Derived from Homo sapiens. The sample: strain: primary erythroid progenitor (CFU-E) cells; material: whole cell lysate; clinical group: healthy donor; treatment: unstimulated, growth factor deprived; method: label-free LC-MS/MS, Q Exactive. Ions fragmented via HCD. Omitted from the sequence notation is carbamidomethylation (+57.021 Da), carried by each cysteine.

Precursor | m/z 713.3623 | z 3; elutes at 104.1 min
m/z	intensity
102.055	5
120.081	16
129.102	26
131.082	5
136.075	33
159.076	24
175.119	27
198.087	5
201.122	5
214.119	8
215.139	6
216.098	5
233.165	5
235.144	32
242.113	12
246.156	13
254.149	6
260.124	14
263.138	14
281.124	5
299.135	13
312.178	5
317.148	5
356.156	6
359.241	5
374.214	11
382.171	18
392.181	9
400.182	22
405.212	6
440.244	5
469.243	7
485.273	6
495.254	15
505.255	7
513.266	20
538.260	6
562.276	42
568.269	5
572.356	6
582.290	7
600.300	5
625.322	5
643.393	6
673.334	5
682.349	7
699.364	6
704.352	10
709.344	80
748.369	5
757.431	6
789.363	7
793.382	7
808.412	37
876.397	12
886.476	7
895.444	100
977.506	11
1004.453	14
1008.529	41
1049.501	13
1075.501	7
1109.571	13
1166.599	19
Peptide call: [Acetyl]-RKDDRTGTGTLSVFGMQAR
Posterior probability: 0.99
Mods: acetylation on the N-terminus; Calculated monoisotopic mass: 2137.0698 Da; Error: -2.2 ppm; Explained intensity: 54%; Bonds covered: 11 of 18; Protein match: Thymidylate synthase (TYMS, P04818); Location: 46-64; Measured neutral mass: 2137.065 Da; Residues the ladder does not order: R1-T8
Explained peaks: 120.081 imm F | 131.082 internal TG-CO | 159.076 internal TG | 175.119 y1 | 198.087 internal GTG-H2O | 201.122 internal LS | 215.139 internal TL | 216.098 internal GTG | 242.113 internal TGT-H2O | 246.156 y2 | 260.124 internal TGT | 374.214 y3 | 505.255 y4 | 562.276 y5 | 625.322 y12-H2O 2+ | 704.352 y14-H2O 2+ | 709.344 y6 | 808.412 y7 | 895.444 y8 | 1008.529 y9 | 1109.571 y10 | 1166.599 y11